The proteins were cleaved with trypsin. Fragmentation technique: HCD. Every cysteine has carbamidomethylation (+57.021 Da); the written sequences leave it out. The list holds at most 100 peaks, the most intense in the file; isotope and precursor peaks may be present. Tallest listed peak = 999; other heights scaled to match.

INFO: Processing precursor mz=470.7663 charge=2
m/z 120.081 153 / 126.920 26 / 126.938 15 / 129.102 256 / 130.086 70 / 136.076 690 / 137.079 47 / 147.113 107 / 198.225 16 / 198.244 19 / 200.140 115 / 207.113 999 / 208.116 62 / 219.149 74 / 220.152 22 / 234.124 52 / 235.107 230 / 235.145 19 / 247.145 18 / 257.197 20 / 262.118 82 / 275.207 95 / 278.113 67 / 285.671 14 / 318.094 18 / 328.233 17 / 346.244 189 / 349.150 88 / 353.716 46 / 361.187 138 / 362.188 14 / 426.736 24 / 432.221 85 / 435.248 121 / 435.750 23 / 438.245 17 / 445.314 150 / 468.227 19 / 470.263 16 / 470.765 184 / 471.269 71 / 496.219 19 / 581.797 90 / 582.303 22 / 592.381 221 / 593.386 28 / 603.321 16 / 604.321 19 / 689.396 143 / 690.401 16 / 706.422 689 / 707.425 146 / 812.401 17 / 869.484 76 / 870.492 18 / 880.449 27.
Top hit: AYNFVAKK (confidence 0.99)
Elemental formula: C45H69N11O11; Monoisotopic mass: 939.5178 Da; Explained intensity: 94%; Bonds covered: 7 of 7; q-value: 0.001; Stretches of unproven order: none
Matched peaks: 120.081 (Imm-F), 129.102 (y1-H2O), 130.086 (y1-NH3), 136.076 (Imm-Y), 137.079 (Imm-Y 13C), 147.113 (y1), 200.140 (int. AK), 207.113 (a2), 208.116 (a2 13C), 219.149 (int. FV-CO), 220.152 (int. FV-CO 13C), 234.124 (int. NF-CO), 235.107 (b2), 247.145 (int. FV), 257.197 (y2-H2O), 262.118 (int. NF), 275.207 (y2), 278.113 (int. YN), 328.233 (y3-H2O), 346.244 (y3), 349.150 (b3), 353.716 (y6 2+), 361.187 (int. NFV), 362.188 (int. NFV 13C), 426.736 (y7-NH3 2+), 432.221 (int. NFVA), 435.248 (y7 2+), 435.750 (y7 2+ 13C), 445.314 (y4), 468.227 (a4), 470.765 (parent 2+), 471.269 (parent 2+ 13C), 496.219 (b4), 592.381 (y5), 593.386 (y5 13C), 689.396 (y6-NH3), 690.401 (y6-NH3 13C), 706.422 (y6), 707.425 (y6 13C), 869.484 (y7), 870.492 (y7 13C)